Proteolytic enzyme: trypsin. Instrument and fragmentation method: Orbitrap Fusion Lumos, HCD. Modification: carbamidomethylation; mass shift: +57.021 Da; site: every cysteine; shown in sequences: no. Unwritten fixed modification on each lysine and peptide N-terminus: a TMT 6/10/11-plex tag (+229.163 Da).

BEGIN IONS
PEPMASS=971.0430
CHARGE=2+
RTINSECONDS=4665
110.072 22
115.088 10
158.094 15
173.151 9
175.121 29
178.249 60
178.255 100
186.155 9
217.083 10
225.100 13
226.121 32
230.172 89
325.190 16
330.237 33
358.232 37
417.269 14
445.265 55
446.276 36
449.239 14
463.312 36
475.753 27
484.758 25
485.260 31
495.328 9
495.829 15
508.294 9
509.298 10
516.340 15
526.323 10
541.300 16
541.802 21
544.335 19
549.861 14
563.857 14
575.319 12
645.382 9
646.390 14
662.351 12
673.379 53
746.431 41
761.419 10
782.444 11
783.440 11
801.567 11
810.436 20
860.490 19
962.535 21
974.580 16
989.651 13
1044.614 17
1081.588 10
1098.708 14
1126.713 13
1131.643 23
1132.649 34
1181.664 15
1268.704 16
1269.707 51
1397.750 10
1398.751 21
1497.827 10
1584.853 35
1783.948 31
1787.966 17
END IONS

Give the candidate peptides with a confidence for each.
QSVEHSALVVSELGTR
Match confidence: confident, 99%

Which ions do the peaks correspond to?
imm H 110.072, y1-NH3 158.094, y1 175.121, tag ion 230.172, a1 330.237, b1 358.232, a2 417.269, b2 445.265, y4 446.276, a3 516.340, b3-H2O 526.323, b8²⁺ 541.300, b8²⁺ iso1 541.802, b3 544.335, y5 575.319, a4 645.382, y6 662.351, b4 673.379, y7 761.419, a5 782.444, b5 810.436, y8 860.490, precursor-NH3²⁺ 962.535, y10 1044.614, b8 1081.588, y11 1131.643, y12 1268.704, y13 1397.750